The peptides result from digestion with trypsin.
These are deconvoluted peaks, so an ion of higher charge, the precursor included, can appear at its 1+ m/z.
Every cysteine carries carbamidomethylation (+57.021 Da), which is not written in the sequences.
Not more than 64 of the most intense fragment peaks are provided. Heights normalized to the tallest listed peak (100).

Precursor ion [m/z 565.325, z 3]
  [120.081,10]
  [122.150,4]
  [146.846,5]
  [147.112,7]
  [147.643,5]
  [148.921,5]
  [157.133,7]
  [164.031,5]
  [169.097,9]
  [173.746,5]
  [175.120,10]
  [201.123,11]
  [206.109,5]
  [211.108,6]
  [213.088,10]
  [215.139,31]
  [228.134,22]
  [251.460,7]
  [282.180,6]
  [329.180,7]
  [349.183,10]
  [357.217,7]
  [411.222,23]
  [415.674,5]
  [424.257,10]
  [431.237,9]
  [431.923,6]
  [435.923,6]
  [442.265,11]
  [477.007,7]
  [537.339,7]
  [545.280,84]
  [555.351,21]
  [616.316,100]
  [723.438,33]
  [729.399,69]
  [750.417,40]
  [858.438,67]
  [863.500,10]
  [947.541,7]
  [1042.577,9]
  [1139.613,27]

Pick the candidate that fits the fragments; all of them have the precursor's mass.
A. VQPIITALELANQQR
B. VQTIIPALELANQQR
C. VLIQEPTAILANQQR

B; VQTIIPALELANQQR. The counts of b and y ions that match are 9 for A, 13 for B and 5 for C.

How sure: 0.99
Fragment ions: 169.097 int(PA) | 175.120 y1 | 211.108 b2-NH3 | 215.139 int(TI) | 228.134 b2 | 282.180 int(IPA) | 329.180 b3 | 411.222 int(PALE) | 424.257 b4-H2O | 431.237 y3 | 442.265 b4 | 537.339 b5-H2O | 545.280 y4 | 555.351 b5 | 616.316 y5 | 723.438 b7 | 729.399 y6 | 858.438 y7 | 947.541 b9-H2O | 1042.577 y9 | 1139.613 y10